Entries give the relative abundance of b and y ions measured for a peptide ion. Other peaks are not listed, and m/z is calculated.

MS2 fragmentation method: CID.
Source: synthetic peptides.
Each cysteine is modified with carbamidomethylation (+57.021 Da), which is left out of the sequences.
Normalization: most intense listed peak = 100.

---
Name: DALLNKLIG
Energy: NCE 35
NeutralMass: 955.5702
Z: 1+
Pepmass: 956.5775
msms:
  300.1554: 4  # b3
  413.2395: 4  # b4
  430.3024: 3  # y4
  527.2824: 7  # b5
  544.3453: 4  # y5
  655.3774: 14  # b6
  657.4294: 3  # y6
  768.4614: 76  # b7
  770.5134: 4  # y7
  841.5505: 9  # y8
  881.5455: 100  # b8

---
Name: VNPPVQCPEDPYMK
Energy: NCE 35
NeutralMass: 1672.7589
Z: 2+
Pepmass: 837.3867
msms:
  538.2694: 5  # y4
  730.8311: 100  # y12(2+)
  787.8525: 1  # y13(2+)
  795.3818: 1  # b7
  879.3917: 2  # y7
  1039.4224: 1  # y8
  1136.5040: 2  # b10
  1363.6021: 1  # y11

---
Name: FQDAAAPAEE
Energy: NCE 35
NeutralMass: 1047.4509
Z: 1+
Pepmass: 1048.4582
msms:
  391.1612: 3  # b3
  445.1929: 100  # y4
  462.1983: 1  # b4
  516.2300: 21  # y5
  533.2354: 2  # b5
  587.2672: 10  # y6
  604.2725: 56  # b6
  658.3043: 3  # y7
  701.3253: 2  # b7
  772.3624: 19  # b8
  773.3312: 4  # y8
  901.4050: 75  # b9

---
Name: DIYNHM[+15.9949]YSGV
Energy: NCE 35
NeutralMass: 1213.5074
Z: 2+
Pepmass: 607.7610
msms:
  175.1077: 6  # y2
  229.1183: 12  # b2
  262.1397: 22  # y3
  392.1816: 4  # b3
  425.2031: 5  # y4
  477.1947: 3  # b7(2+)
  493.7055: 100  # y8(2+)
  506.2245: 3  # b4
  520.7108: 39  # b8(2+)
  549.2215: 61  # b9(2+)
  550.2475: 6  # y9(2+)
  572.2385: 5  # y5
  643.2834: 4  # b5
  709.2974: 8  # y6
  790.3188: 9  # b6
  823.3403: 21  # y7
  953.3822: 72  # b7
  986.4036: 52  # y8
  1040.4142: 62  # b8
  1097.4357: 20  # b9

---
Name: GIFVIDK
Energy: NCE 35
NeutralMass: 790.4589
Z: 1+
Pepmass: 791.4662
msms:
  262.1397: 11  # y2
  318.1812: 81  # b3
  375.2238: 41  # y3
  417.2496: 100  # b4
  474.2922: 23  # y4
  530.3337: 32  # b5
  621.3607: 32  # y5
  645.3607: 20  # b6

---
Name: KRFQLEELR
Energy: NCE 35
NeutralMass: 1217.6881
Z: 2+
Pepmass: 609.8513
msms:
  175.1190: 5  # y1
  285.2033: 5  # b2
  288.2030: 72  # y2
  417.2456: 18  # y3
  432.2718: 2  # b3
  466.2534: 2  # b7(2+)
  522.7955: 3  # b8(2+)
  545.8038: 21  # y8(2+)
  546.2882: 15  # y4
  560.3303: 5  # b4
  659.3723: 4  # y5
  673.4144: 4  # b5
  787.4308: 6  # y6
  802.4570: 26  # b6
  931.4996: 100  # b7
  934.4993: 32  # y7
  1044.5836: 15  # b8
  1090.6003: 3  # y8

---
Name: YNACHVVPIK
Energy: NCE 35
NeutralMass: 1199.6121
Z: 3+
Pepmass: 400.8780
msms:
  130.6021: 2  # y2(2+)
  147.1128: 11  # y1
  179.1284: 1  # y3(2+)
  228.6627: 1  # y4(2+)
  278.1135: 28  # b2
  323.6237: 4  # b5(2+)
  346.7263: 11  # y6(2+)
  349.1506: 3  # b3
  357.2496: 26  # y3
  373.1580: 4  # b6(2+)
  422.6922: 3  # b7(2+)
  426.7416: 12  # y7(2+)
  456.3181: 12  # y4
  462.2602: 100  # y8(2+)
  471.2185: 5  # b8(2+)
  519.2817: 60  # y9(2+)
  527.7606: 2  # b9(2+)
  555.3865: 7  # y5
  646.2402: 2  # b5
  692.4454: 5  # y6
  844.3770: 2  # b7

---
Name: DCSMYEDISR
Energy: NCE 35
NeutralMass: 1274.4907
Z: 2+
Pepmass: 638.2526
msms:
  262.1510: 15  # y2
  276.0649: 21  # b2
  363.0969: 13  # b3
  375.2350: 9  # y3
  391.6876: 1  # y6(2+)
  457.2078: 1  # y7(2+)
  490.2620: 24  # y4
  494.1374: 12  # b4
  500.7238: 2  # y8(2+)
  580.7392: 7  # y9(2+)
  619.3046: 44  # y5
  657.2007: 12  # b5
  782.3679: 100  # y6
  786.2433: 11  # b6
  901.2703: 5  # b7
  913.4084: 31  # y7
  1000.4404: 90  # y8
  1014.3543: 19  # b8
  1101.3864: 6  # b9

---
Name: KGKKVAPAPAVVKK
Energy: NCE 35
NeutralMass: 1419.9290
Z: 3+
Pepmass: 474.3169
msms:
  147.1128: 5  # y1
  186.1237: 1  # b2
  271.1947: 1  # b5(2+)
  275.2078: 6  # y2
  306.7132: 6  # b6(2+)
  314.2187: 4  # b3
  321.2209: 37  # y6(2+)
  355.2396: 9  # b7(2+)
  356.7394: 3  # y7(2+)
  374.2762: 7  # y3
  390.7581: 78  # b8(2+)
  405.2658: 40  # y8(2+)
  439.2845: 21  # b9(2+)
  440.7844: 13  # y9(2+)
  442.3136: 13  # b4
  524.3373: 23  # b11(2+)
  541.3820: 8  # b5
  544.3817: 19  # y5
  554.3661: 10  # y11(2+)
  573.8715: 61  # b12(2+)
  612.4191: 22  # b6
  618.4135: 8  # y12(2+)
  637.9190: 68  # b13(2+)
  641.4344: 60  # y6
  646.9243: 100  # y13(2+)
  709.4719: 4  # b7
  712.4716: 5  # y7
  780.5090: 41  # b8
  809.5244: 14  # y8
  880.5615: 2  # y9
  979.6299: 2  # y10
  1047.6674: 2  # b11
  1146.7357: 3  # b12